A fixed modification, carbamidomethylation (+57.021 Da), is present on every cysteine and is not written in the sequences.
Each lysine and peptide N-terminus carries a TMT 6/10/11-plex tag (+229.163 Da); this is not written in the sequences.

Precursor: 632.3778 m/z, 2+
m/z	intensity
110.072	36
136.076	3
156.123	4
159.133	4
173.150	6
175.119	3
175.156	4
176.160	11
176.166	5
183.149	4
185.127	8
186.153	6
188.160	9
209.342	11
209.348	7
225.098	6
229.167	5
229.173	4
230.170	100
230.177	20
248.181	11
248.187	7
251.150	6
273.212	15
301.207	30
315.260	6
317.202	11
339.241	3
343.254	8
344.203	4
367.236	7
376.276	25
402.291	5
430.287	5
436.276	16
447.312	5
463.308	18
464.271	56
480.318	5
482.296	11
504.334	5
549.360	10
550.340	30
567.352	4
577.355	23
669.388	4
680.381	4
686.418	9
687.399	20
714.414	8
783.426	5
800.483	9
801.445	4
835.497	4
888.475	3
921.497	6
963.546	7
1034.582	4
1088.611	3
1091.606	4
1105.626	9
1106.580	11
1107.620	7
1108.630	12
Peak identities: 110.072 = imm H | 136.076 = imm Y | 225.098 = HS internal | 230.170 = intact tag | 251.150 = IH internal | 273.212 = a1 | 301.207 = b1 | 344.203 = y4^2+ | 376.276 = y1 | 436.276 = a2 | 463.308 = y2 | 464.271 = b2 | 549.360 = a3 | 550.340 = y3 | 577.355 = b3 | 669.388 = y4-H2O | 686.418 = a4 | 687.399 = y4 | 714.414 = b4 | 800.483 = y5 | 801.445 = b5 | 888.475 = b6 | 963.546 = y6
Matches: {"AYIHSSK": 0.80}

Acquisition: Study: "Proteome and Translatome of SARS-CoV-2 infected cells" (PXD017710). Organism of origin: Homo sapiens. Methanol/chloroform precipitation, urea lysis, LysC/trypsin digestion, C18 SepPak desalting, TMT labelling, pooling, high-pH reversed-phase fractionation (8 fractions); Q Exactive HF. Conditions of this sample: run type: fraction series; material: cells; fraction: 8. The protease used was trypsin. The instrument was Q Exactive HF, and the fragmentation method was HCD.